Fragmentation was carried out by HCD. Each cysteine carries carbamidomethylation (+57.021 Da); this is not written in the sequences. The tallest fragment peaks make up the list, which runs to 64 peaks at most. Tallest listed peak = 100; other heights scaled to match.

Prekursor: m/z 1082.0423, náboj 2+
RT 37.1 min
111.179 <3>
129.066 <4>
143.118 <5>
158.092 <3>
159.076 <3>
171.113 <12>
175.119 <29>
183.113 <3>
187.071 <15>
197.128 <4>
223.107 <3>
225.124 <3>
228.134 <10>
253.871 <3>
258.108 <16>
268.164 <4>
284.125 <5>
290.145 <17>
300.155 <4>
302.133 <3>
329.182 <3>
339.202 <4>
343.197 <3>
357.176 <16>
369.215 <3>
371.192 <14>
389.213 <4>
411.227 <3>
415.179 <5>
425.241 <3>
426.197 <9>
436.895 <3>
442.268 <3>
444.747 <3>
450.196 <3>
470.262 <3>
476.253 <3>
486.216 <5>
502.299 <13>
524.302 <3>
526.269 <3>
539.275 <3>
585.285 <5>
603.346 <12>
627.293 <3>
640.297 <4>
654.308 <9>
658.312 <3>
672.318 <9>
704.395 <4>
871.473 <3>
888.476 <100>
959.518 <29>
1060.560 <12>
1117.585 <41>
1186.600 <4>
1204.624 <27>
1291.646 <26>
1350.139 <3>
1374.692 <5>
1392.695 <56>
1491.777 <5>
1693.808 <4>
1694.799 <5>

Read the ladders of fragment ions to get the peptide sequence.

The precursor at m/z 1082.0423 with charge 2+ has a neutral mass of 2162.070 Da.

y ions: C-terminus first, starting mass water plus a proton (19.018):
y1 175.119: +156.101 = R
y2 290.145: +115.026 = D
y3 389.213: +99.068 = V
y4 502.299: +113.086 = L/I
y5 603.346: +101.047 = T
y6 704.395: +101.049 = T
y8 888.476: +184.081 = a mass that would fit P + S
y9 959.518: +71.042 = A
y10 1060.560: +101.042 = T
y11 1117.585: +57.025 = G
y12 1204.624: +87.039 = S
y13 1291.646: +87.022 = S
y14 1392.695: +101.049 = T
y15 1491.777: +99.082 = V
From: last y ion; to: whole peptide (MH+); difference: 671.30 = residues left unassigned

b ions: N-terminus first, starting mass one proton (1.007):
b2 171.113: +170.106 = a mass that would fit A + V, or G + L/I
b3 228.134: +57.021 = G
b4 357.176: +129.042 = E
b5 470.262: +113.086 = L/I
b6 585.285: +115.023 = D
b7 672.318: +87.033 = S

That gives (170.106 Da)GELDSVTSSGTA(184.081 Da)TTLVDR; these steps do not settle the rest. I and L are not distinguished.

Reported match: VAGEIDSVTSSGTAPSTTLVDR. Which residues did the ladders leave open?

VA weighs 170.106, for the gap of 170.106.
PS weighs 184.085, for the gap of 184.081.
Calculated mass 2162.070 Da; observed 2162.070 Da.

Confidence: 0.99
Ion assignments:
y1	175.119
y2	290.145
y3	389.213
y4	502.299
y5	603.346
y6	704.395
y8	888.476
y9	959.518
y10	1060.560
y11	1117.585
y12	1204.624
y13	1291.646
y14	1392.695
y15	1491.777
y17	1693.808
b2	171.113
b3	228.134
b4	357.176
b5	470.262
b6	585.285
b7	672.318
y1-NH3	158.092
y12-H2O	1186.600
y14-H2O	1374.692
b7-H2O	654.308
a2	143.118
a4	329.182
a5	442.268
AG internal	129.066
GT internal	159.076
GE internal	187.071
AGE internal	258.108
DSV-H2O internal	284.125
GEI internal	300.155
DSV internal	302.133
AGEI internal	371.192
GEID internal	415.179
y17 isotope	1694.799